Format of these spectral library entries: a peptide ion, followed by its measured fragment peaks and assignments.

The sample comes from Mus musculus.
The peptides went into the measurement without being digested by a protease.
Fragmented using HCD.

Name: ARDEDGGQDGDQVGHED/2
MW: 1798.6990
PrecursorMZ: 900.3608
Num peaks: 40
100.037 12
100.039 31
100.095 24
110.072 65 Imm-H
167.093 17 int(GH-CO)
195.088 34 int(GH)
201.113 8
211.120 9 b2-NH3+
228.146 12 b2+
245.077 9 y2-H2O+
267.110 12 int(HE)
324.131 14 int(GHE)
343.173 11 b3+
400.147 60 y3+
422.132 11
457.169 96 y4+
472.216 12 b4+
556.238 33 y5+
587.243 88 b5+
622.744 8 b12++
667.269 13 y6-NH3+
684.297 15 y6+
734.831 20
755.321 43
769.318 86 b15++
819.842 18
829.344 13 b8+
833.840 100 b16++
856.345 41 y8+
882.841 8
891.353 77 p-H2O++
944.372 70 b9+
971.372 13 y9+
1001.394 8 b10+
1116.421 68 b11+
1213.474 37 y12+
1244.483 25 b12+
1315.554 27 a13+
1343.549 67 b13+
1400.571 55 b14+
Probability: 99%